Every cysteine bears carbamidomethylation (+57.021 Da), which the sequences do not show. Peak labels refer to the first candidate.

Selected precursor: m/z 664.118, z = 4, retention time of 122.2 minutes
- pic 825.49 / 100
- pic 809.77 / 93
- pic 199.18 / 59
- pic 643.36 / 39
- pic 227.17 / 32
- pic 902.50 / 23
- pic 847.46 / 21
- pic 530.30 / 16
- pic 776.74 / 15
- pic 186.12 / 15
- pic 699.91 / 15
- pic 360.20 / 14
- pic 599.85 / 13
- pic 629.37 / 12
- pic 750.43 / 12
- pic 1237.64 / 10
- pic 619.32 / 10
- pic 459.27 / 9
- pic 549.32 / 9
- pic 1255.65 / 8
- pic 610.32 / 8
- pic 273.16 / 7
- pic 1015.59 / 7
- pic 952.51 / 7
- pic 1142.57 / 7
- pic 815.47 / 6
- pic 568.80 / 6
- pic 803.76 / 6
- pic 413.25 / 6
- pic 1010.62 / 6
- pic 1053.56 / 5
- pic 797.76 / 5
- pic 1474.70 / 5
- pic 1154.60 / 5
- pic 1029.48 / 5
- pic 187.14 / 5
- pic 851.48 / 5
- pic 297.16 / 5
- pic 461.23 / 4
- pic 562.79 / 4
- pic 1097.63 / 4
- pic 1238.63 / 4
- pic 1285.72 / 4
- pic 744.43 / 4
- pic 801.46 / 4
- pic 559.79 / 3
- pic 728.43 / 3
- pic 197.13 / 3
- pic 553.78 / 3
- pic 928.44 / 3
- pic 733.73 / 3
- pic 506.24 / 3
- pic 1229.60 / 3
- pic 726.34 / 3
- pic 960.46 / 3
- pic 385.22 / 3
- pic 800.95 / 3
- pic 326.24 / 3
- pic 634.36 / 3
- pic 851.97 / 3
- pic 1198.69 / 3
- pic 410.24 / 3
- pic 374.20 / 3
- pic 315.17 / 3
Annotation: 360.20 [y3], 459.27 [y4], 530.30 [y5], 629.37 [y6], 825.49 [y8], 413.25 [y8(2+)], 1010.62 [y10], 1097.63 [y11], 549.32 [y11(2+)], 1198.69 [y12], 599.85 [y12(2+)], 1285.72 [y13], 643.36 [y13(2+)], 699.91 [y14(2+)], 750.43 [y15(2+)], 800.95 [y16(2+)], 851.48 [y17(2+)], 733.73 [y21(3+)], 776.74 [y22(3+)], 809.77 [y23(3+)], 847.46 [y24(3+)], 227.17 [b2], 326.24 [b3], 952.51 [b8], 1053.56 [b9], 1154.60 [b10], 1255.65 [b11], 634.36 [y13-H2O(2+)], 410.24 [b7-H2O(2+)], 568.80 [b10-H2O(2+)], 1237.64 [b11-H2O], 1238.63 [b11-NH3], 619.32 [b11-H2O(2+)], 199.18 [a2], 186.12 [internal GK], 197.13 [internal PV], 273.16 [internal SGK], 374.20 [internal TSGK], 385.22 [internal VER]
Rank 1: LLVERPEDTTTLSTSGKPVVAVGQR
Estimated probability: 0.99
Chemical formula: C114H197N33O39 | Theoretical neutral mass: 2652.4446 Da | Intensity explained: 82% | Cleavages seen: 17 of 24 | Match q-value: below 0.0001 | Neutral mass: 2652.443 Da

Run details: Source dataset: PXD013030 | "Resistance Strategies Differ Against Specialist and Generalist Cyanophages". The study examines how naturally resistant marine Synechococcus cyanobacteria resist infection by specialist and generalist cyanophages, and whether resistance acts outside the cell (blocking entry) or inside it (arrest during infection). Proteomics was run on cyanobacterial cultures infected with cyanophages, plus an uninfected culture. Experimental condition: organism: Synechococcus; treatment: cyanophage infection. Digestion enzyme: trypsin. The measurements used Q Exactive as the mass spectrometer and HCD for fragmentation.